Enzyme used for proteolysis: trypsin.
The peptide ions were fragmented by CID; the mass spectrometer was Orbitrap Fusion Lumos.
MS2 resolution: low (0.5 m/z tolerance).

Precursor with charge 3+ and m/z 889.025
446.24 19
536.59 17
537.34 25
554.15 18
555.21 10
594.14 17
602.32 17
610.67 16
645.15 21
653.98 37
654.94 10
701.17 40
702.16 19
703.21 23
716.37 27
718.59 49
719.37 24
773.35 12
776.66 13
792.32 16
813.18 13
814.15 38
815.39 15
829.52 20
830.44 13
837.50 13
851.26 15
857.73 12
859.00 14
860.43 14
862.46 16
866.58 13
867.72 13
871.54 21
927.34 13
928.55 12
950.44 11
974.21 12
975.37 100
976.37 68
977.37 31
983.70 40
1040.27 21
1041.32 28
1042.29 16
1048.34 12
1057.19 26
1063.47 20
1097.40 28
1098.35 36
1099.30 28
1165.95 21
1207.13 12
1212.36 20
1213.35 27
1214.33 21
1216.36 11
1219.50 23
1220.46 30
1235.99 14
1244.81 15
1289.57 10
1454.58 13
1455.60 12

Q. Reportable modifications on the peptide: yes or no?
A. Modified: yes (a TMT 6/10/11-plex tag on the N-terminus, oxidation on M17, carbamidomethylation on C19 and carbamidomethylation on C22).

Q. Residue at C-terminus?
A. The residue is cysteine (C).

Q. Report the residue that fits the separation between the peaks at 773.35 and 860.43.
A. The gap comes to 87.08. The residue that fits is serine (S), residue mass 87.03.

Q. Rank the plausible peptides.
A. [TMT6plex]-SEPDDSDPFSFDGPEIM[Oxidation]GC[Carbamidomethyl]TGC[Carbamidomethyl]
Match probability: 99%
Other possibilities: -

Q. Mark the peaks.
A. 975.37 (b7), 976.37 (b7 iso1), 718.59 (b11-18(2+)), 701.17 (y6), 814.15 (y7), 653.98 (b10(2+)), 1097.40 (y10), 1219.50 (b9), 1040.27 (y9), 1212.36 (y11), 446.24 (b2), 702.16 (y6 iso1), 554.15 (y5), 860.43 (b6), 773.35 (b5)

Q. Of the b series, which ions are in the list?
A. b2, b5, b6, b7, b9 and b10.

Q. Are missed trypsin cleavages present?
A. Zero missed sites.

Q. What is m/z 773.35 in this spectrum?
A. Assignment for m/z 773.35: b5, i.e. the first 5 residues (SEPDD), charge 1+.

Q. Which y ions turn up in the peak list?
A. y5, y6, y7, y9, y10 and y11.